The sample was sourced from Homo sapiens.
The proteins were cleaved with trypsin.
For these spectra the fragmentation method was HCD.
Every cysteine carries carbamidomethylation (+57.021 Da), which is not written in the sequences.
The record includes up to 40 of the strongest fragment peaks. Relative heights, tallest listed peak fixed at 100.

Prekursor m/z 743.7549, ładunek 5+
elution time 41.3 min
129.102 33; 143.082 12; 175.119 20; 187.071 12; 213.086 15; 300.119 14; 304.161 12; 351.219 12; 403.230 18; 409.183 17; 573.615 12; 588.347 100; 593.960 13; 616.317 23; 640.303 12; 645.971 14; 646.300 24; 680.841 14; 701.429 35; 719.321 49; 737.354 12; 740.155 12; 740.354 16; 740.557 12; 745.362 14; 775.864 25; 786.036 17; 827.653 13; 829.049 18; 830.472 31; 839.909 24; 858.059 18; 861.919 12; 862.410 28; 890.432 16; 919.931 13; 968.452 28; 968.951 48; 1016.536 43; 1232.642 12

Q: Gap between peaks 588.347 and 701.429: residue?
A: Observed difference: 113.082. Matching residue: leucine or isoleucine (L/I). Residue mass: 113.084.

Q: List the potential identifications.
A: AAEHNGNSERIEEIKTPDSFEESQGEEIGKVER
ID confidence: firm, 99%

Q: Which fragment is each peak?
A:
m/z 588.347: y5+
m/z 719.321: b13++
m/z 968.951: y17++ iso1
m/z 1016.536: y9+
m/z 701.429: y6+
m/z 830.472: y7+
m/z 862.410: y15++
m/z 968.452: y17++
m/z 775.864: b14++
m/z 839.909: b15++
m/z 646.300: y17+++ iso1
m/z 616.317: y11++
m/z 175.119: y1+
m/z 403.230: y3+
m/z 409.183: b4+
m/z 890.432: b16++
m/z 740.354: prec-NH3^5
m/z 213.086: int PD
m/z 300.119: int PDS
m/z 745.362: y13++
m/z 645.971: y17+++
m/z 680.841: y12++
m/z 919.931: y16++
m/z 593.960: b16+++
m/z 351.219: y6++
m/z 740.155: prec-H2O^5
m/z 304.161: y2+
m/z 143.082: b2+
m/z 740.557: prec-NH3^5 iso1
m/z 187.071: int GE

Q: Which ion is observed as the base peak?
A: Ion: y5+. m/z: 588.347. Corresponds to the last 5 residues (GKVER), charge 1+.